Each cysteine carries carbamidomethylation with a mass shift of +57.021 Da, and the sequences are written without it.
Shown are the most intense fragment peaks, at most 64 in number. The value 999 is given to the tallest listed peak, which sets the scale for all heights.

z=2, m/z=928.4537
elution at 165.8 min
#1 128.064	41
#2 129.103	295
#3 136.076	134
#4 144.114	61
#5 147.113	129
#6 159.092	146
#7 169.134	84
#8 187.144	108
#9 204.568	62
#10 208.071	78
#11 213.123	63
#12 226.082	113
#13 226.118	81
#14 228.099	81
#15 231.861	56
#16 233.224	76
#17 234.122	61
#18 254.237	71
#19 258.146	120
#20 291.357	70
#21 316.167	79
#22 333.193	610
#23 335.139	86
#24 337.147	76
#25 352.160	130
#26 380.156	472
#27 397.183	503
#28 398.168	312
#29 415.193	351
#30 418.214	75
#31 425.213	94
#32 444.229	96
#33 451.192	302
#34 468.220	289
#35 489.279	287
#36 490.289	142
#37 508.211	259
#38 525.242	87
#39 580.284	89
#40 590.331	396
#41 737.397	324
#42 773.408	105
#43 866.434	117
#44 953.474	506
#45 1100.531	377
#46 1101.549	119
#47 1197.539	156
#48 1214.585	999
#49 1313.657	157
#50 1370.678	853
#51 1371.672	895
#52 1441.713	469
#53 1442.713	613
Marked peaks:
mz,ion
147.113,y1
333.193,y2
489.279,y4
590.331,y5
737.397,y6
866.434,y7
953.474,y8
1100.531,y9
1214.585,y10
1313.657,y11
1370.678,y12
1441.713,y13
415.193,b3
129.103,y1-H2O
316.167,y2-NH3
397.183,b3-H2O
398.168,b3-NH3
468.220,b4-H2O
525.242,b5-H2O
258.146,int TGV
159.092,immonium W
1371.672,y12 isotope
1442.713,y13 isotope
Possible sequences:
#1 [+43.0058]-ENKAGVNFSEFTGVWK, probable
#2 ENK[+43.0058]AGVNFSEFTGVWK, unlikely
Elemental formula: C84H122N22O26 | Monoisotopic mass: 1854.8901 Da | Precursor mass error: +1.5 ppm | Intensity explained: 72% | Bonds covered: 12 of 15 | Protein match: Programmed cell death protein 6 (PDCD6, O75340) | Residues: 75-90 | Protein's organism: Homo sapiens

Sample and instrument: Sample origin: Homo sapiens. Digest: trypsin. Tandem mass spectra were obtained by HCD.